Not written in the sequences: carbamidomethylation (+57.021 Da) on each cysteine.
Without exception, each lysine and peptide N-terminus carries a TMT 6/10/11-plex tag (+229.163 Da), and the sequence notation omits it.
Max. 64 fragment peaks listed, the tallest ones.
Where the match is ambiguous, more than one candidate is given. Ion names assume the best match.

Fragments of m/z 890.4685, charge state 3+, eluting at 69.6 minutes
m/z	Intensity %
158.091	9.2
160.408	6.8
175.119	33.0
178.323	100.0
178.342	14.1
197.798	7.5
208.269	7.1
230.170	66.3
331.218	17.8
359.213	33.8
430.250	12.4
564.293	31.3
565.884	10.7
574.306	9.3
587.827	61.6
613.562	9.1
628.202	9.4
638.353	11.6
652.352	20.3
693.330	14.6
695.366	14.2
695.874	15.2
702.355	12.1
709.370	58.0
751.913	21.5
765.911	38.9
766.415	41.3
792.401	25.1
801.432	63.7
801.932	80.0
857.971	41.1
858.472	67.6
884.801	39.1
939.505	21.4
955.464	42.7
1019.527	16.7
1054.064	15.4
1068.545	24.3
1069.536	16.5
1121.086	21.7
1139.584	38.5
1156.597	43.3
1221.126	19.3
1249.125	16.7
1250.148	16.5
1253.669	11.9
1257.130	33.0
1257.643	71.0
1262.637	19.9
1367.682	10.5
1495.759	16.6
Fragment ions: y1 +R at 175.119, y4 +NQF at 564.293, y5 +E at 693.330, y6 +V at 792.401, y7 +Y at 955.464, y8 +L at 1068.545, y9 +A at 1139.584, y12 +ENL at 1495.759, b1 +E at 359.213, b2 +A at 430.250, b4 +GS at 574.306, b5 +Q at 702.355, b7 2+ +KD at 587.827, b8 2+ +E at 652.352, b9 2+ +N at 709.370, b10 2+ +L at 765.911, b11 2+ +A at 801.432, b12 2+ +L at 857.971, b13 2+ +Y at 939.505, y1-NH3 at 158.091, a1 at 331.218, prec-NH3 3+ at 884.801, intact tag at 230.170, b10 2+ M+1 at 766.415, b11 2+ M+1 at 801.932, b12 2+ M+1 at 858.472
Call: EAGSQKDENLALYVENQFR (high, 99%)
Mass error: -1.0 ppm | Share of listed intensity explained: 63% | Organism: Homo sapiens | Observed mass: 2668.384 Da | Residues the ladder does not order: G3-S4, K6-D7, N16-F18

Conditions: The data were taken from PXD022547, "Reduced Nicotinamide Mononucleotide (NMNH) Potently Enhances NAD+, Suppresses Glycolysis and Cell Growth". The sample is from Homo sapiens. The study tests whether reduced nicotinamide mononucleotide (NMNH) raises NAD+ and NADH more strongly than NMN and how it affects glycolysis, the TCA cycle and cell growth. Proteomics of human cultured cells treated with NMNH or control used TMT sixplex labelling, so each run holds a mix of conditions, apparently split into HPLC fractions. Conditions of this sample: material: cultured cells. Proteins were subjected to digestion with trypsin. Instrument and fragmentation method: Orbitrap Fusion Lumos, HCD.